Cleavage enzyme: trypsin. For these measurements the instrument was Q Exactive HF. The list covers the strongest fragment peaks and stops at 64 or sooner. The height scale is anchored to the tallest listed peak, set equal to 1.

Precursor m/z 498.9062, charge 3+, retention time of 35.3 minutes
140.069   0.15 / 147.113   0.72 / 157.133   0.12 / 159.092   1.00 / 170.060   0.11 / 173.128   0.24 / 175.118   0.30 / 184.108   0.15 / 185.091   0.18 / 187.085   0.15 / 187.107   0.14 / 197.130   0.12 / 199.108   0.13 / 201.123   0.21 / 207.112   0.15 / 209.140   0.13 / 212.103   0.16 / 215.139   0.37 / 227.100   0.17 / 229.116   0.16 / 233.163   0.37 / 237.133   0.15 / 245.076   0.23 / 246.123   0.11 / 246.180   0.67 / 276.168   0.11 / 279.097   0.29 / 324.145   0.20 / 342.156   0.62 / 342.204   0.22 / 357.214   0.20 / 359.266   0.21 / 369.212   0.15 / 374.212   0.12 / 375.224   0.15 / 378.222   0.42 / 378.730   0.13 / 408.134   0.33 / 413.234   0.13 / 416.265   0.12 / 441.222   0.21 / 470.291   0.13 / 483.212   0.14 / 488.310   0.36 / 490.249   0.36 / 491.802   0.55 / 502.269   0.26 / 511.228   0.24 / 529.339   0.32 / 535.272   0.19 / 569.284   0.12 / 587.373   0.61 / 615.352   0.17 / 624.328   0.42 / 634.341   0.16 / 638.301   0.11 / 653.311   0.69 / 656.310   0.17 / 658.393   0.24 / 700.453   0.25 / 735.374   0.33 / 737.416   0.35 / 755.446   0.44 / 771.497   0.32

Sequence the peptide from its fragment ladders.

At charge 3+, a precursor m/z of 498.9062 gives a neutral mass of 1493.697 Da.

y-ion ladder, read starting at the C-terminus, from H2O plus a proton (19.018):
y1 147.113: +128.095 = K
y2 246.180: +99.067 = V
y3 375.224: +129.044 = E
y4 490.249: +115.025 = D
y5 653.311: +163.062 = Y
From: last y ion; to: whole peptide (MH+); difference: 841.39 = a gap, left open

b series, read from the N-terminus, starting from a proton (1.007):
b ion 342.156: +341.149 = a gap, left open
b ion 441.222: +99.066 = V
b ion 569.284: +128.062 = Q
b ion 656.310: +87.026 = S

b 656.310 plus y 653.311 differs from the neutral mass plus two protons by 186.09 = W

These singly charged ions give only part of the sequence: [341.149 Da]VQSWYDEVK.

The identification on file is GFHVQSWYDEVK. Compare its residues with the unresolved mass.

- GFH: calculated 341.149, observed 341.149
Whole peptide: calculated 1493.694 Da, measured 1493.697.

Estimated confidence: 0.99
Fragment annotation: 147.113 is y1 | 159.092 is imm. W | 187.085 is b2-18 | 246.180 is y2 | 324.145 is b3-18 | 342.156 is b3 | 357.214 is y3-18 | 375.224 is y3 | 441.222 is b4 | 490.249 is y4 | 569.284 is b5 | 638.301 is b6-18 | 653.311 is y5 | 656.310 is b6